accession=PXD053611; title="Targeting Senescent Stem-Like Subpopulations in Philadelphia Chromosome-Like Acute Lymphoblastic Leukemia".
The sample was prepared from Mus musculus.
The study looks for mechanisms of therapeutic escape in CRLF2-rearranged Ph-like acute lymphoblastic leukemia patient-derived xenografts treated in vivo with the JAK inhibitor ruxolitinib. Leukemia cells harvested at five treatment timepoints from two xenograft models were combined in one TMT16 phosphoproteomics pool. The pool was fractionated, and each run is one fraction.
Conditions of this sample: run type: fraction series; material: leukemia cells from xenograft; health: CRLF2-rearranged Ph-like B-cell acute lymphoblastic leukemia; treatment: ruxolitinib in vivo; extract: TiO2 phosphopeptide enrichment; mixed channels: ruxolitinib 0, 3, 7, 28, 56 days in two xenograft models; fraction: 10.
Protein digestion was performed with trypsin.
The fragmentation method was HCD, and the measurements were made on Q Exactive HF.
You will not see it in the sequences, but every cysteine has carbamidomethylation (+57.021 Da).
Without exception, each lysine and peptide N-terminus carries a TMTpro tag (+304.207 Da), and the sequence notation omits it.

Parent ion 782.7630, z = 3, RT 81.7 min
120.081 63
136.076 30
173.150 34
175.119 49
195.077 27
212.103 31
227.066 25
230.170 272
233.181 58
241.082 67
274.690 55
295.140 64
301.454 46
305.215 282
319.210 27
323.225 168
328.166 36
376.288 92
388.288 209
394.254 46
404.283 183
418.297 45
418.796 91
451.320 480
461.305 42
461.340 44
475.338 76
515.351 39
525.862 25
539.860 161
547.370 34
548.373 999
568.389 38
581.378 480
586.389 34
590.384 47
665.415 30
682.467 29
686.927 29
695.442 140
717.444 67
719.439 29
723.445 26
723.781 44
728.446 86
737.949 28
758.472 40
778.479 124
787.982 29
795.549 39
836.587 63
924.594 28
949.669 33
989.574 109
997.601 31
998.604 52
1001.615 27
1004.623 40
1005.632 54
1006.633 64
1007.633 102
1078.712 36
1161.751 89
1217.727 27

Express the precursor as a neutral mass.
It is 2345.267 Da, since (m/z − 1.00728) × 3 gives that value.

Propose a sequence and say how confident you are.
VKLET[+79.9663]PNT[+79.9663]FPK - 0.99

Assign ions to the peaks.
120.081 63 immonium F
136.076 30 none
173.150 34 none
175.119 49 none
195.077 27 none
212.103 31 internal PN
227.066 25 none
230.170 272 none
233.181 58 none
241.082 67 none
274.690 55 y2++
295.140 64 none
301.454 46 none
305.215 282 cleaved tag
319.210 27 none
323.225 168 none
328.166 36 none
376.288 92 a1+
388.288 209 none
394.254 46 none
404.283 183 b1+
418.297 45 none
418.796 91 b2++
451.320 480 y1+
461.305 42 none
461.340 44 none
475.338 76 b3++
515.351 39 none
525.862 25 none
539.860 161 b4++
547.370 34 none
548.373 999 y2+
568.389 38 none
581.378 480 b5-H3PO4++
586.389 34 none
590.384 47 none
665.415 30 none
682.467 29 none
686.927 29 b7-H3PO4++
695.442 140 y3+
717.444 67 none
719.439 29 none
723.445 26 none
723.781 44 none
728.446 86 none
737.949 28 none
758.472 40 none
778.479 124 y4-H3PO4+
787.982 29 none
795.549 39 none
836.587 63 b2+
924.594 28 none
949.669 33 b3+
989.574 109 y6-H3PO4+
997.601 31 none
998.604 52 none
1001.615 27 none
1004.623 40 none
1005.632 54 none
1006.633 64 none
1007.633 102 none
1078.712 36 b4+
1161.751 89 b5-H3PO4+
1217.727 27 none

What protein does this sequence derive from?
Nucleolar and coiled-body phosphoprotein 1 (Nolc1, E9Q5C9), residues 606 to 616.

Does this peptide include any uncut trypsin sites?
1, located after K2.

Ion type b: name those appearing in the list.
b1, b2, b3 and b4.